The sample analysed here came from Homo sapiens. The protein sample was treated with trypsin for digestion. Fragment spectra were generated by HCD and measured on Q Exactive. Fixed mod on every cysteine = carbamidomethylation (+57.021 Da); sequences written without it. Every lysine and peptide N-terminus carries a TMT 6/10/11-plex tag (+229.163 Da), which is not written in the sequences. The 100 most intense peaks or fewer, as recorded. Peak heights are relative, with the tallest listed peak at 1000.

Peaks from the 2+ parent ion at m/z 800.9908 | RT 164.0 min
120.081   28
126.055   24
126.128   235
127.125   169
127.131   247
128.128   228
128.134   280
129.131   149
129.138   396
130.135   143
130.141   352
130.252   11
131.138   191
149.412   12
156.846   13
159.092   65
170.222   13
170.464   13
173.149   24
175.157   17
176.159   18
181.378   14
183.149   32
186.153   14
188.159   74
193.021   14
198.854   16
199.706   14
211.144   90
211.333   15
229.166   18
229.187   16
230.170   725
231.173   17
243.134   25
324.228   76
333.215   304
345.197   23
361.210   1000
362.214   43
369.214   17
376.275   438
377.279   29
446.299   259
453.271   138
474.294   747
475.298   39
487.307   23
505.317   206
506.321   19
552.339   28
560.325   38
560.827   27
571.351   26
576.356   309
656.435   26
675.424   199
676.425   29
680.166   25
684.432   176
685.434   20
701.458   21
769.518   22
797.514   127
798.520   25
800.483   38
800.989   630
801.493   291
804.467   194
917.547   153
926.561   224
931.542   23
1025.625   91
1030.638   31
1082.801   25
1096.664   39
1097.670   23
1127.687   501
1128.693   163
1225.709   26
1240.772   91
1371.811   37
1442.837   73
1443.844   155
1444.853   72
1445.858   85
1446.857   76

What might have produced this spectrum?
MLPLLEVAEK
Match probability: 0.99

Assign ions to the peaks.
126.128 (reporter), 127.125 (reporter), 127.131 (reporter), 128.128 (reporter), 128.134 (reporter), 129.131 (reporter), 129.138 (reporter), 130.135 (reporter), 130.141 (reporter), 131.138 (reporter), 183.149 (int LP-28), 211.144 (int LP), 230.170 (intact tag), 231.173 (intact tag+i), 243.134 (int LE), 324.228 (int LPL), 333.215 (a1), 361.210 (b1), 362.214 (b1+i), 376.275 (y1), 377.279 (y1+i), 446.299 (a2), 453.271 (int PLLE), 474.294 (b2), 475.298 (b2+i), 487.307 (y2-18), 505.317 (y2), 506.321 (y2+i), 552.339 (int PLLEV), 571.351 (b3), 576.356 (y3), 656.435 (a4), 675.424 (y4), 676.425 (y4+i), 684.432 (b4), 685.434 (b4+i), 769.518 (a5), 797.514 (b5), 798.520 (b5+i), 800.989 (parent^2), 801.493 (parent^2+i), 804.467 (y5), 917.547 (y6), 926.561 (b6), 1025.625 (b7), 1030.638 (y7), 1096.664 (b8), 1097.670 (b8+i), 1127.687 (y8), 1128.693 (y8+i), 1225.709 (b9), 1240.772 (y9)

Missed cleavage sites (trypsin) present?
No site was missed.

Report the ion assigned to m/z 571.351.
The peak at m/z 571.351 is assigned to b3, which represents the first 3 residues (MLP), charge 1+.